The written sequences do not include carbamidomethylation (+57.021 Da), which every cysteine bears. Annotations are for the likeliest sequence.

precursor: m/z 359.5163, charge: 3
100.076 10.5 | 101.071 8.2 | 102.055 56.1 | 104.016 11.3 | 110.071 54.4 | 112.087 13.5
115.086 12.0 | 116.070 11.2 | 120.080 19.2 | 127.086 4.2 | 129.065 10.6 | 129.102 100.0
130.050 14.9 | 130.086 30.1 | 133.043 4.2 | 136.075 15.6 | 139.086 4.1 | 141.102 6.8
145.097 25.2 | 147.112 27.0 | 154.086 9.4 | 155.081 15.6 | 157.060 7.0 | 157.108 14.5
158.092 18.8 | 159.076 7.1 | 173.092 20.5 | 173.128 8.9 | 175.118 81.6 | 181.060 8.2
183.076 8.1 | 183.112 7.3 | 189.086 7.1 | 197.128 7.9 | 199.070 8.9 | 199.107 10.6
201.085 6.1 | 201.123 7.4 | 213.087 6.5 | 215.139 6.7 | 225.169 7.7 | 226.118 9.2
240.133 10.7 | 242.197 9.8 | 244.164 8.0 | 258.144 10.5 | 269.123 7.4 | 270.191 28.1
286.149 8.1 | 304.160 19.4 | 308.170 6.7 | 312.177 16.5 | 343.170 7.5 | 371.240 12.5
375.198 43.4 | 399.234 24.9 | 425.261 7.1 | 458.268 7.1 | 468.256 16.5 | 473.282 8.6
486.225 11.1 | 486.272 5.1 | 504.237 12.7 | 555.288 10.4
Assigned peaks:
| m/z | ion |
|---|---|
| 175.118 | y_1 |
| 102.055 | imm E |
| 375.198 | y_3 |
| 270.191 | b_2 |
| 399.234 | b_3 |
| 304.160 | y_2 |
| 158.092 | y_1-NH3 |
| 468.256 | b_4-H2O |
| 157.108 | y_1-H2O |
| 112.087 | imm R-NH3 |
| 504.237 | y_4 |
| 371.240 | a_3 |
| 486.225 | y_4-H2O |
| 555.288 | b_5-H2O |
| 242.197 | a_2 |
| 286.149 | y_2-H2O |
| 127.086 | b_2-NH3 2+ |
Candidate: RLESSEAER
Certainty: secure
Could also be: n/a
Modified residues: none | Chemical formula: C42H73N15O18 | Calculated monoisotopic mass: 1075.5258 Da | Error: +1.2 ppm | Matched intensity: 38% | Measured neutral mass: 1075.527 Da

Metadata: Protease used: trypsin. Instrument: Q Exactive HF; fragmentation: HCD.